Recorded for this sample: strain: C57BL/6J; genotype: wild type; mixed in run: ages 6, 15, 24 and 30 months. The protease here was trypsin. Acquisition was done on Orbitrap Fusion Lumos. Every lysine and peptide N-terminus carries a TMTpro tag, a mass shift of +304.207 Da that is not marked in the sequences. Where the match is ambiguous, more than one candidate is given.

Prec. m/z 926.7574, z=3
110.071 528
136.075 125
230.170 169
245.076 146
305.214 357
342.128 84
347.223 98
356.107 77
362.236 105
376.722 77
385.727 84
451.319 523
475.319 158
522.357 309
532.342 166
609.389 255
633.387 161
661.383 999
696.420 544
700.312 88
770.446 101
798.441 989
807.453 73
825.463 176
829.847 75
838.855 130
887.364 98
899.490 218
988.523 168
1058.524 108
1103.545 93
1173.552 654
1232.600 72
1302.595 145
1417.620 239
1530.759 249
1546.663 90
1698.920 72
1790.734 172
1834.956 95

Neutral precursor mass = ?
Evaluating 3 × (m/z − 1.00728) gives 2777.250 Da.

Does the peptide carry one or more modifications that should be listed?
No, none.

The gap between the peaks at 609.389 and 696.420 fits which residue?
Subtraction gives 87.031, which matches the residue mass of serine (S) (87.032).

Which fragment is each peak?
y1 +K at 451.319, y2 +A at 522.357, y3 +S at 609.389, y4 +S at 696.420, y5 +E at 825.463, y6 +Y at 988.523, y7 +D at 1103.545, y8 +E at 1232.600, b1 +G at 362.236, b2 +L at 475.319, b3 +G at 532.342, b4 +E at 661.383, b5 +H at 798.441, b7 +EM at 1058.524, b8 +D at 1173.552, b9 +E at 1302.595, b10 +D at 1417.620, b11 +E at 1546.663, b13 +ED at 1790.734, y5-H2O at 807.453, b10-H2O^2+ at 700.312, a4 at 633.387, a5 at 770.446, int. DE at 245.076, imm. H at 110.071, imm. Y at 136.075, intact tag at 305.214

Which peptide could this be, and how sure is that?
GLGEHEMDEDEEDYESSAK - 0.99

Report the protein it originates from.
Leucyl-cystinyl aminopeptidase (Lnpep, Q8C129), residues 57 to 75.

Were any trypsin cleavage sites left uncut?
No site was missed.

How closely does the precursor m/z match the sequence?
Using the theoretical m/z of 926.7563, one obtains an error of +1.2 ppm.

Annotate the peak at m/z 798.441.
m/z 798.441 represents b5, namely the first 5 residues (GLGEH), charge 1+.